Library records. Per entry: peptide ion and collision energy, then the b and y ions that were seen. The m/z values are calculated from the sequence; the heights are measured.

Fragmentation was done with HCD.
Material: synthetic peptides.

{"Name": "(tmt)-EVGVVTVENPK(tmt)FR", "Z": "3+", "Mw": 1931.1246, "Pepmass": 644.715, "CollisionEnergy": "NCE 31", "ms2": {"175.1190": [468, "y1"],"322.1874": [31, "y2"],"359.2128": [406, "b1"],"388.7527": [156, "y4²⁺"],"445.7741": [999, "y5²⁺"],"458.2812": [156, "b2"],"510.2954": [62, "y6²⁺"],"515.3027": [219, "b3"],"559.8296": [62, "y7²⁺"],"610.3535": [125, "y8²⁺"],"614.3711": [593, "b4"],"659.8876": [125, "y9²⁺"],"713.4395": [312, "b5"],"737.9326": [219, "y11²⁺"],"776.4980": [125, "y4"],"787.4668": [250, "y12²⁺"],"805.9796": [62, "b11²⁺"],"814.4872": [219, "b6"],"879.5137": [94, "b12²⁺"],"890.5410": [375, "y5"],"913.5556": [62, "b7"],"1019.5836": [125, "y6"],"1042.5981": [187, "b8"],"1219.6996": [62, "y8"],"1318.7681": [62, "y9"]}}

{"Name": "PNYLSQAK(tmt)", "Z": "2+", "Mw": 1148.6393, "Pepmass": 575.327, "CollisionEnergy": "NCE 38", "ms2": {"212.1030": [999, "b2"],"375.1663": [569, "b3"],"376.2757": [330, "y1"],"447.3128": [420, "y2"],"488.2504": [30, "b4"],"575.3714": [210, "y3"],"662.4034": [739, "y4"],"775.4875": [230, "y5"],"938.5508": [110, "y6"],"1052.5938": [30, "y7"]}}

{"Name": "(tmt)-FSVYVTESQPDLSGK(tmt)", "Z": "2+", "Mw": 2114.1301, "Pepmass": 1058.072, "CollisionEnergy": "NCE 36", "ms2": {"376.2757": [170, "y1"],"377.2386": [310, "b1"],"433.2972": [300, "y2"],"464.2707": [529, "b2"],"520.3292": [330, "y3"],"563.3391": [609, "b3"],"633.4133": [639, "y4"],"726.4024": [819, "b4"],"748.4402": [60, "y5"],"825.4708": [490, "b5"],"845.4930": [999, "y6"],"926.5185": [210, "b6"],"973.5516": [80, "y7"],"1055.5610": [200, "b7"],"1060.5836": [250, "y8"],"1142.5931": [140, "b8"],"1189.6262": [120, "y9"],"1270.6517": [140, "b9"],"1290.6738": [280, "y10"],"1389.7423": [140, "y11"],"1482.7314": [110, "b11"],"1552.8057": [120, "y12"],"1595.8154": [20, "b12"],"1651.8740": [30, "y13"],"1738.9060": [60, "y14"],"1739.8689": [20, "b14"]}}

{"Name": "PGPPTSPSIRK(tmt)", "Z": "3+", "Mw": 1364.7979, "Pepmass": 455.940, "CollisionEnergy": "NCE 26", "ms2": {"155.0815": [999, "b2"],"252.1343": [103, "b3"],"376.2757": [103, "y1"],"415.2765": [179, "y5²⁺"],"458.7925": [333, "y6²⁺"]}}

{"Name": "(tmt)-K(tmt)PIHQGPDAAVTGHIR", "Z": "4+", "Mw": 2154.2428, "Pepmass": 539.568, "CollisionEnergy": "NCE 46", "ms2": {"175.1190": [629, "y1"],"213.1346": [140, "y3²⁺"],"241.6453": [90, "y4²⁺"],"288.2030": [190, "y2"],"292.1692": [70, "y5²⁺"],"294.2177": [340, "b1²⁺"],"312.2128": [90, "b4³⁺"],"342.7441": [150, "b2²⁺"],"354.8990": [100, "b5³⁺"],"373.9062": [180, "b6³⁺"],"399.2861": [849, "b3²⁺"],"406.2571": [40, "b7³⁺"],"425.2619": [130, "y3"],"444.5994": [320, "b8³⁺"],"467.8156": [999, "b4²⁺"],"482.2834": [390, "y4"],"531.8448": [320, "b5²⁺"],"560.3556": [270, "b6²⁺"],"583.3311": [729, "y5"],"587.4281": [350, "b1"],"623.3563": [20, "b14³⁺"],"666.3954": [280, "b8²⁺"],"682.3995": [240, "y6"],"701.9140": [50, "b9²⁺"],"753.4366": [140, "y7"],"797.5649": [90, "b3"],"824.4737": [100, "y8"],"934.6238": [30, "b4"],"939.5007": [50, "y9"]}}

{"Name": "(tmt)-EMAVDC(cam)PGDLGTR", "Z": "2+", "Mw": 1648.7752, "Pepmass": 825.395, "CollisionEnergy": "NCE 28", "ms2": {"175.1190": [100, "y1"],"333.1881": [50, "y3"],"359.2128": [280, "b1"],"446.2722": [999, "y4"],"490.2533": [150, "b2"],"561.2904": [220, "b3"],"660.3588": [190, "b4"],"715.3734": [110, "y7"],"775.3857": [899, "b5"],"875.4040": [809, "y8"],"935.4164": [170, "b6"],"990.4309": [120, "y9"],"1089.4906": [90, "b8"],"1160.5365": [80, "y11"],"1204.5176": [360, "b9"],"1291.5769": [90, "y12"],"1317.6017": [30, "b10"]}}

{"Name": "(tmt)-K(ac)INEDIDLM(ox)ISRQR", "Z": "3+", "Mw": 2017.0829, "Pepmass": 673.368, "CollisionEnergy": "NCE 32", "ms2": {"175.1190": [360, "y1"],"230.1430": [40, "y3²⁺"],"273.6590": [50, "y4²⁺"],"303.1775": [130, "y2"],"314.2050": [40, "b3²⁺"],"330.2010": [80, "y5²⁺"],"378.7263": [120, "b4²⁺"],"400.2757": [410, "b1"],"403.7187": [20, "y6²⁺"],"436.2398": [170, "b5²⁺"],"459.2786": [10, "y3"],"460.2607": [999, "y7²⁺"],"492.7818": [60, "b6²⁺"],"513.3598": [250, "b2"],"517.7742": [30, "y8²⁺"],"546.3107": [40, "y4"],"550.2953": [80, "b7²⁺"],"574.3162": [539, "y9²⁺"],"606.8373": [30, "b8²⁺"],"627.4027": [140, "b3"],"631.8297": [60, "y10²⁺"],"659.3947": [90, "y5"],"753.3725": [20, "y12²⁺"],"756.4453": [130, "b4"],"809.9145": [50, "y13²⁺"],"858.4636": [30, "b12²⁺"],"871.4723": [669, "b5"],"922.4929": [60, "b13²⁺"],"984.5563": [60, "b6"],"1099.5833": [500, "b7"],"1212.6674": [20, "b8"]}}

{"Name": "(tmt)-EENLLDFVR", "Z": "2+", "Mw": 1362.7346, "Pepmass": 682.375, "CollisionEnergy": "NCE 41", "ms2": {"175.1190": [519, "y1"],"274.1874": [60, "y2"],"359.2128": [170, "b1"],"421.2558": [809, "y3"],"488.2554": [180, "b2"],"536.2827": [60, "y4"],"602.2983": [569, "b3"],"649.3668": [80, "y5"],"715.3824": [509, "b4"],"762.4509": [70, "y6"],"828.4664": [130, "b5"],"876.4938": [140, "y7"],"943.4934": [999, "b6"],"1005.5364": [170, "y8"],"1090.5618": [80, "b7"]}}

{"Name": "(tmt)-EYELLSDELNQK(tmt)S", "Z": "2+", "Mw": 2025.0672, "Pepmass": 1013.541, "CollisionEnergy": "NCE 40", "ms2": {"359.2128": [699, "b1"],"463.3078": [240, "y2"],"522.2761": [330, "b2"],"591.3663": [180, "y3"],"651.3187": [999, "b3"],"688.3851": [50, "y10²⁺"],"705.4092": [170, "y4"],"764.4028": [589, "b4"],"818.4933": [90, "y5"],"877.4869": [230, "b5"],"947.5359": [110, "y6"],"964.5189": [60, "b6"],"1062.5629": [80, "y7"],"1079.5458": [200, "b7"],"1149.5948": [80, "y8"],"1208.5884": [130, "b8"],"1262.6790": [30, "y9"],"1321.6725": [30, "b9"]}}

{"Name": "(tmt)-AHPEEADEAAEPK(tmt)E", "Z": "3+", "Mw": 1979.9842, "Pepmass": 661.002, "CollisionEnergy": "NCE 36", "ms2": {"219.6367": [20, "b2²⁺"],"268.1631": [20, "b3²⁺"],"301.2073": [150, "b1"],"301.6892": [20, "y3²⁺"],"332.6844": [320, "b4²⁺"],"397.2057": [509, "b5²⁺"],"432.7243": [280, "b6²⁺"],"438.2662": [909, "b2"],"490.2378": [999, "b7²⁺"],"535.3190": [10, "b3"],"554.7590": [589, "b8²⁺"],"590.2776": [220, "b9²⁺"],"602.3711": [20, "y3"],"664.3616": [100, "b4"],"793.4042": [90, "b5"],"802.4508": [170, "y5"],"864.4413": [50, "b6"],"873.4879": [130, "y6"],"979.4683": [80, "b7"],"1002.5305": [50, "y7"],"1108.5109": [50, "b8"],"1117.5575": [40, "y8"],"1179.5480": [30, "b9"],"1188.5946": [30, "y9"],"1317.6372": [20, "y10"]}}